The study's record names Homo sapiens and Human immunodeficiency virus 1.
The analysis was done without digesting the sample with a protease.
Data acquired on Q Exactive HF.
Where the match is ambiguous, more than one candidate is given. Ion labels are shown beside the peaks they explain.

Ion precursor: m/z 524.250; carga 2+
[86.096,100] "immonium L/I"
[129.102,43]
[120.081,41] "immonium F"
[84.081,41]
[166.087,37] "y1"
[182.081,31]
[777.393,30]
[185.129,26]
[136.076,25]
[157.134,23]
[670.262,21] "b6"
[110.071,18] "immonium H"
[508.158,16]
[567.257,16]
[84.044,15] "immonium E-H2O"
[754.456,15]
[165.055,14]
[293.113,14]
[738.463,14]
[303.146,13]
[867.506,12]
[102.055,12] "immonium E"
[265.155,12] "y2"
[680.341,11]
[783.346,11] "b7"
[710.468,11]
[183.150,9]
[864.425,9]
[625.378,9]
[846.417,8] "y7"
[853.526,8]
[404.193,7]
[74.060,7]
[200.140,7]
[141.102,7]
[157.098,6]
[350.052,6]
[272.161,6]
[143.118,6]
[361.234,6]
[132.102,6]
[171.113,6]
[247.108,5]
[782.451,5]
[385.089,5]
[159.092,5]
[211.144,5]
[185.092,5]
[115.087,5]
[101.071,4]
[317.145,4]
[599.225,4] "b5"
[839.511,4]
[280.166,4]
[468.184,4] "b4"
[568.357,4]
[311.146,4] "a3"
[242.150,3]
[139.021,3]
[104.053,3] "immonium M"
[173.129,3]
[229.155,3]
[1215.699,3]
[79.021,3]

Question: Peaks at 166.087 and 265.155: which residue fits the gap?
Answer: Here the gap is 99.068, a match for valine (V) with its residue mass of 99.068.

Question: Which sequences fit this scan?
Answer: NSHEMAIVF, probability 99%

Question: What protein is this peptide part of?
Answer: Inositol-tetrakisphosphate 1-kinase (ITPK1, Q13572, Homo sapiens), residues 165 to 173.

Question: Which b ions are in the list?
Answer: b4, b5, b6 and b7.